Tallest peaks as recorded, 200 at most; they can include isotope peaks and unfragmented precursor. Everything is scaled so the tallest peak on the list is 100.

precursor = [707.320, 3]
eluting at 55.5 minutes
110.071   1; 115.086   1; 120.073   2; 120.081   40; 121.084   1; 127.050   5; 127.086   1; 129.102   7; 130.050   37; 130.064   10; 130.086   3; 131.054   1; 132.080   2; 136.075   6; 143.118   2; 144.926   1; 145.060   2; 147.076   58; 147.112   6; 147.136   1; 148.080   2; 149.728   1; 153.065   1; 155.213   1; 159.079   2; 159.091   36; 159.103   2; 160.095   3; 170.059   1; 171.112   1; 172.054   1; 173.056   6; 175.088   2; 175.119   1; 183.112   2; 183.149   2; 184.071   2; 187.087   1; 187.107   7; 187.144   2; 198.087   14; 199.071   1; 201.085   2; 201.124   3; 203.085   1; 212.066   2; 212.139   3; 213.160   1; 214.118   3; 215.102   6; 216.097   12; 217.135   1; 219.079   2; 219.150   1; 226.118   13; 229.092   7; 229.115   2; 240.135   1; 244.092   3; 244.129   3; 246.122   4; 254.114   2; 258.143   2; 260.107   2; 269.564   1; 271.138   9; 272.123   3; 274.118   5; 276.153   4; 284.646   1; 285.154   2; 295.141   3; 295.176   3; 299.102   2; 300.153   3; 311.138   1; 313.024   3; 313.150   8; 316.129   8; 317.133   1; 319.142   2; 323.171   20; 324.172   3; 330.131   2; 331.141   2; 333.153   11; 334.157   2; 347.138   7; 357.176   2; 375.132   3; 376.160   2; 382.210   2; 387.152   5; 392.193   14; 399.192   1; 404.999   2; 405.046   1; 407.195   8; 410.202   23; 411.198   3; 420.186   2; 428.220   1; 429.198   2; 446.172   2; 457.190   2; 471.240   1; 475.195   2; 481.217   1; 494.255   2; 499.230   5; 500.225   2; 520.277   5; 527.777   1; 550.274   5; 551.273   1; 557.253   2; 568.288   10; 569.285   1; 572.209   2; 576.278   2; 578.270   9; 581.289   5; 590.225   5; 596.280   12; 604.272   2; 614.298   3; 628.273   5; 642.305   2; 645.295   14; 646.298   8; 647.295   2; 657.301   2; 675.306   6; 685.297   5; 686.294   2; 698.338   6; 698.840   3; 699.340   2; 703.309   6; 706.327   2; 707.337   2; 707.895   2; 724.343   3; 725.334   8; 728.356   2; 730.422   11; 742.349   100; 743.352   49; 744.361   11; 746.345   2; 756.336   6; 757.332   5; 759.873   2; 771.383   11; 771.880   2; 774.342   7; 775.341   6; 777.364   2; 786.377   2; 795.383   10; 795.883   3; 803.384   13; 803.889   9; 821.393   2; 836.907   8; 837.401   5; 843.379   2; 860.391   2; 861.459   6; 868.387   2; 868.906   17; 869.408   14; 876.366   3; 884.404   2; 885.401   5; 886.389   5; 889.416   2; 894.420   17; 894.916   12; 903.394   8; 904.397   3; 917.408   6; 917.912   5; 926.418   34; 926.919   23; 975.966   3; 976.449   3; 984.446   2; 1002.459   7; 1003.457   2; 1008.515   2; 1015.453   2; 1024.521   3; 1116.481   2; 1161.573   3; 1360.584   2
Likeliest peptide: GSAMQDLAEVNNFPPQSWQ selected as M+1 (medium); or GSAMQDLAEVNN(deam)FPPQSWQ (very low)
Protein: AP-1 complex subunit gamma-1 (AP1G1, O43747); Organism: Homo sapiens; Observed mass: 2118.938 Da (M+1 peak)
Identified fragments, taking the likeliest candidate:
120.081 imm(F)
121.084 imm(F) 13C
127.050 b2-H2O
130.050 y1-NH3
131.054 y1-NH3 13C
145.060 b2
147.076 y1
148.080 y1 13C
159.091 imm(W)
160.095 imm(W) 13C
175.088 internal-AM-CO
198.087 b3-H2O
201.085 internal-AE
201.124 internal-DL-CO
203.085 internal-AM
214.118 internal-VN
216.097 b3
226.118 internal-PQ
229.092 internal-NN
229.115 internal-DL
244.092 internal-QD
246.122 internal-SW-CO
260.107 internal-MQ
274.118 internal-SW
295.141 internal-PQS-H2O
300.153 internal-DLA
313.150 internal-PQS
316.129 y2-NH3
317.133 y2-NH3 13C
319.142 a4
323.171 internal-PPQ
324.172 internal-PPQ 13C
331.141 internal-AMQ
333.153 y2
334.157 y2 13C
347.138 b4
357.176 internal-QDL
375.132 internal-MQD
376.160 internal-NNF
410.202 internal-PPQS
420.186 y3
429.198 internal-DLAE
446.172 internal-AMQD
457.190 b5-H2O
475.195 b5
499.230 internal-PQSW
572.209 b6-H2O
590.225 b6
596.280 internal-PPQSW
628.273 y5-NH3
645.295 y5
646.298 y5 13C
685.297 b7-H2O
703.309 b7
724.343 y6-H2O
725.334 y6-NH3
742.349 y6
743.352 y6 13C
744.361 y6 13C2
746.345 a8
756.336 b8-H2O
774.342 b8
775.341 b8 13C
889.416 y7
903.394 b9
904.397 b9 13C
984.446 b10-H2O
1002.459 b10
1003.457 b10 13C
1116.481 b11
1360.584 b13-NH3
Likely also present: GDVDM(ox)SEVEHFMPILMEK [z=3] - y1 147.112, b2 173.056, b3 272.123, y2 276.153, b4 387.152, y3 407.195, y4 520.277, y7 861.459

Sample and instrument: Species: Homo sapiens. Fragmentation by HCD.